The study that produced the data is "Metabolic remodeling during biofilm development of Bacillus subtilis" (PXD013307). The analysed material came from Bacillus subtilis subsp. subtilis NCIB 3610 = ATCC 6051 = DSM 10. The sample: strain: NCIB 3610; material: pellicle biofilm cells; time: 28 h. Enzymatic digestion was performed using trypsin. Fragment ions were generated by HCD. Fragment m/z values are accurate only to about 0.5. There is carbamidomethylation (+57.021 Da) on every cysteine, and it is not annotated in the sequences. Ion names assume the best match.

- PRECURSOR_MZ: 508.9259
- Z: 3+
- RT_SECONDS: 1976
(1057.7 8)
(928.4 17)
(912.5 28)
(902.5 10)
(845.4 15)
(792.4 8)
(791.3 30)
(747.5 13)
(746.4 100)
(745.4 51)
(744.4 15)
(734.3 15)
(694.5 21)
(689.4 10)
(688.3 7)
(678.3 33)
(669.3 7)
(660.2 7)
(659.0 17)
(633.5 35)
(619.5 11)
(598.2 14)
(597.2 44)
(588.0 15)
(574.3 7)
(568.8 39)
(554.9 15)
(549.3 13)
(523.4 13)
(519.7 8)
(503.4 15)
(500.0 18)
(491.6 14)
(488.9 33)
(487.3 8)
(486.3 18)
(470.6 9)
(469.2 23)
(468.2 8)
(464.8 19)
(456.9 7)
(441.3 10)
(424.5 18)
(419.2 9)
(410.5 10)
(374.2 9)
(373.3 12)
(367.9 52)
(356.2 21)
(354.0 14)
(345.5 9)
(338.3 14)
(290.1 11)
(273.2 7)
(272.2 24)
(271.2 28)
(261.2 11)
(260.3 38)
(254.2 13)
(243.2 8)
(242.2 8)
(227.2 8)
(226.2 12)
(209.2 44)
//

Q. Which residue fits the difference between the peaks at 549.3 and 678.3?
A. Gap of 129.0 observed, consistent with residue mass 129.0 for glutamate (E).

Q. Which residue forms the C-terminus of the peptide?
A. Lysine, i.e. K.

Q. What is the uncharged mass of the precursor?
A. Take the m/z, subtract 1.00728, multiply what remains by 3, and you get 1523.756 Da.

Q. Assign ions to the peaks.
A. 260.3 (y2 +IK); 549.3 (y4 +CE); 678.3 (y5 +E); 791.3 (y6 +I); 928.4 (y7 +H); 464.8 (y7²⁺); 659.0 (y10²⁺ +FLQ); 694.5 (y11²⁺ +A); 209.2 (b2 +HA); 356.2 (b3 +F); 469.2 (b4 +L); 597.2 (b5 +Q); 734.3 (b6 +H); 367.9 (b6²⁺); 424.5 (b7²⁺ +I); 488.9 (b8²⁺ +E); 568.8 (b9²⁺ +C); 633.5 (b10²⁺ +E); 242.2 (y2-H2O); 441.3 (a4); 598.2 (b5 M+1); 792.4 (y6 M+1)

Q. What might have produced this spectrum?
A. {"HAFLQHIECEIK": 0.99}

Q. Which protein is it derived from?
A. Uncharacterized protein YvlB (yvlB, O34628), residues 148 to 159.

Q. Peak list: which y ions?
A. y2, y4, y5, y6, y7, y10 and y11.

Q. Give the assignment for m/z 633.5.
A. The peak at m/z 633.5 is b10²⁺: the first 10 residues (HAFLQHIECE), charge 2+.